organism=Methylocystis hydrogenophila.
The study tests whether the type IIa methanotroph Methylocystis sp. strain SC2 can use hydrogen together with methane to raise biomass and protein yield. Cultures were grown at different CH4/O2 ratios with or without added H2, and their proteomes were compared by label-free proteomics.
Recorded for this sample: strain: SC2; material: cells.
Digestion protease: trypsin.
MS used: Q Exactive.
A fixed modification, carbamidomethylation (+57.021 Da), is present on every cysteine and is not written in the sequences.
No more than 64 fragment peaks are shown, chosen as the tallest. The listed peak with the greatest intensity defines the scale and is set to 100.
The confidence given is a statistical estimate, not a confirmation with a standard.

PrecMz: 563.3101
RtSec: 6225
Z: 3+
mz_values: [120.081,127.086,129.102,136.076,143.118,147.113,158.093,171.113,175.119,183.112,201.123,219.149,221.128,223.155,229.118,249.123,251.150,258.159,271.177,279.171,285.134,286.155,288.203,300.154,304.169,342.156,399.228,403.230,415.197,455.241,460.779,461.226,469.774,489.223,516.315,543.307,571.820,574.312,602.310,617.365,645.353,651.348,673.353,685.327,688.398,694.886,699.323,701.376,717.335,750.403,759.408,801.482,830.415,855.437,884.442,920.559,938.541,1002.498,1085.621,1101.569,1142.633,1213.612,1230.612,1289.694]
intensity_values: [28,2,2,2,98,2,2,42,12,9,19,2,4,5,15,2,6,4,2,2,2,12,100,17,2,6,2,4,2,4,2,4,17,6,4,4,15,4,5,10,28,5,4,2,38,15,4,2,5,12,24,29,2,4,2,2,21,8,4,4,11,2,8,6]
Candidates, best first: {"AVEVFGFHLATLDLR": "99%"}
Elemental formula: C79H122N20O21; Calculated monoisotopic mass: 1686.9093 Da; Error: -0.5 ppm; Explained intensity: 84%; Bond coverage: 13 of 14; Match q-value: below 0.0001; Neutral mass: 1686.908 Da
Fragment ions: 288.203 -> y2+ | 143.118 -> a2+ | 171.113 -> b2+ | 688.398 -> y6+ | 801.482 -> y7+ | 120.081 -> imm. F | 645.353 -> y11++ | 759.408 -> y13++ | 938.541 -> y8+ | 201.123 -> int. VE-CO | 469.774 -> y8++ | 300.154 -> b3+ | 229.118 -> int. VE | 571.820 -> y10++ | 694.886 -> y12++ | 175.119 -> y1+ | 750.403 -> y13-H2O++ | 1142.633 -> y10+ | 617.365 -> y5+ | 1289.694 -> y11+ | 342.156 -> int. GFH | 489.223 -> int. FGFH | 251.150 -> int. HL | 223.155 -> int. HL-CO | 403.230 -> y3+ | 455.241 -> int. GFHL | 543.307 -> y9++ | 516.315 -> y4+ | 271.177 -> y2-NH3+ | 285.134 -> int. FH | 399.228 -> b4+ | 158.093 -> y1-NH3+